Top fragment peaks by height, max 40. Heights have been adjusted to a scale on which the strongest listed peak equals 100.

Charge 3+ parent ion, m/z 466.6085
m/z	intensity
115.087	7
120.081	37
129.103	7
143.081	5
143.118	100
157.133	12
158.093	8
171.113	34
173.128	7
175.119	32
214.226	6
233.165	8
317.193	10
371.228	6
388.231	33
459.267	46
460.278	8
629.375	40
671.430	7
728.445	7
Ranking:
1) GIISPTTVGIAAAAR (0.99)
Modifications: none
Formula: C61H108N18O19
Theoretical neutral mass: 1396.8038 Da
Precursor mass error: -0.1 ppm
Matched intensity: 78%
Bond coverage: 8 of 14
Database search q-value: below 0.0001
Measured neutral mass: 1396.804 Da
Ions assigned: {"115.087": "int AA-CO", "143.081": "int AA", "143.118": "a2+", "158.093": "y1-NH3+", "171.113": "b2+", "175.119": "y1+", "317.193": "y3+", "371.228": "b4+", "388.231": "y4+", "459.267": "y5+", "629.375": "y7+", "728.445": "y8+"}

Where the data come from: The biological source of the sample is Microbacterium sp. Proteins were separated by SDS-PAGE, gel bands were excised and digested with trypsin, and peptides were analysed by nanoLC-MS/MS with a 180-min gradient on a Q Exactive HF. Sample details: strain: HG3. Enzymatic digestion was performed using trypsin. Instrument of acquisition: Q Exactive HF.